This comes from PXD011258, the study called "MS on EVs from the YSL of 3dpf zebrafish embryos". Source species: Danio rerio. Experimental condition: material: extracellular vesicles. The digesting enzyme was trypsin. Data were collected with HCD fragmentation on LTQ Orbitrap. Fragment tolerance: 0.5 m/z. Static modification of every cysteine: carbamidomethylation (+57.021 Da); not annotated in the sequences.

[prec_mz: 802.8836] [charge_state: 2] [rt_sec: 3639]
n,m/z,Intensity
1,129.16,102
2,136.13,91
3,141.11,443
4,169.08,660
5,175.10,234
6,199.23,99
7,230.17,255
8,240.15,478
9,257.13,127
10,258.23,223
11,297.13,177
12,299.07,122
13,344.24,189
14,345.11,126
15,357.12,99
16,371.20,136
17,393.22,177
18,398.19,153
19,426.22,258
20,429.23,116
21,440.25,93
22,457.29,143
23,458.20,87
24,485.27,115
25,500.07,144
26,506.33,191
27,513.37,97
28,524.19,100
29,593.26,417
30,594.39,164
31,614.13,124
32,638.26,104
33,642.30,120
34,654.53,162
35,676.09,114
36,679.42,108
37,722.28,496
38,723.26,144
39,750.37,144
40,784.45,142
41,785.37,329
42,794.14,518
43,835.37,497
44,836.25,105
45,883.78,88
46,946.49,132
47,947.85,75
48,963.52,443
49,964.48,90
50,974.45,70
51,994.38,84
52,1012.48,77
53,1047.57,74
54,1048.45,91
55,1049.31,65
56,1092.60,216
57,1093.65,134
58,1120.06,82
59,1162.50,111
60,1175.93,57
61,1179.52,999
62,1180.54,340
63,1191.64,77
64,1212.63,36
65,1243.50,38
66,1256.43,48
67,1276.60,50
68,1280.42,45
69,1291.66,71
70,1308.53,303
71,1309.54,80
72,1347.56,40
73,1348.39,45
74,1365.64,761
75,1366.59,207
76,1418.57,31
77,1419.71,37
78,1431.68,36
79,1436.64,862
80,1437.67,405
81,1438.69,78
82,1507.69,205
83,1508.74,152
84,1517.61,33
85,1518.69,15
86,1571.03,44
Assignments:
mz,ion
175.10,y_1
393.22,y_3
506.33,y_4
593.26,y_5
722.28,y_6
835.37,y_7
963.52,y_8
1092.60,y_9
1179.52,y_10
1308.53,y_11
1365.64,y_12
1436.64,y_13
1507.69,y_14
169.08,b_2
240.15,b_3
297.13,b_4
426.22,b_5
642.30,b_7
1012.48,b_10
1212.63,b_12
946.49,y_8-NH3
1162.50,y_10-NH3
1291.66,y_11-NH3
1347.56,y_12-H2O
1418.57,y_13-H2O
1419.71,y_13-NH3
994.38,b_10-H2O
141.11,a_2
398.19,a_5
485.27,a_6
794.14,p-H2O++
594.39,y_5 13C
723.26,y_6 13C
836.25,y_7 13C
964.48,y_8 13C
1093.65,y_9 13C
1180.54,y_10 13C
1309.54,y_11 13C
1366.59,y_12 13C
1437.67,y_13 13C
1508.74,y_14 13C
Candidates, best first:
#1 PAAGESEQLESLSMR | 0.99
Mods: none
Intensity explained: 70%
Cleavages seen: 13 of 14
Taxon: Danio rerio
Measured neutral mass: 1603.753 Da